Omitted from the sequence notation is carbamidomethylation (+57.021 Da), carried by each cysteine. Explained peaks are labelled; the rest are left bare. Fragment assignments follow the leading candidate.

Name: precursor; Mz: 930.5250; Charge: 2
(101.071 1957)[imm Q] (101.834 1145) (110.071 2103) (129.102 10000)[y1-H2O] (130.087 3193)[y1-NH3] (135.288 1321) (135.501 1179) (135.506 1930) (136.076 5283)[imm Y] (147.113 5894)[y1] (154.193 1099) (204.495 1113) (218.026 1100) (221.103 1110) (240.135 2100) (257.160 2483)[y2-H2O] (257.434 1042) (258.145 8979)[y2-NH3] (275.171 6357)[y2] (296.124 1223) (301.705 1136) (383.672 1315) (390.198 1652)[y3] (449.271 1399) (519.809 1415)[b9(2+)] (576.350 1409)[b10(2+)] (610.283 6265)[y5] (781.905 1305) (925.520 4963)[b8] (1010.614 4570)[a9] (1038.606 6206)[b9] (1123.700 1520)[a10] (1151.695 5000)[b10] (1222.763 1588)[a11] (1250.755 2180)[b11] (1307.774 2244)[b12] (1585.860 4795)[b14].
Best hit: VNPRLTPFILVGYDQK 98%
Modified residues: none
Elemental formula: C87H138N22O23
Calculated monoisotopic mass: 1859.0305 Da
Error: +2.6 ppm
Explained intensity: 80%
Cleavages seen: 8 of 15
Observed mass: 1859.035 Da

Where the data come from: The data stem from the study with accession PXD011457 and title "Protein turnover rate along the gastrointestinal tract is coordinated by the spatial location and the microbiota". Biological source: Mus musculus. Conditions of this sample: fraction: SAX fraction pH 3. Proteins were digested with trypsin. Which fragmentation method? HCD.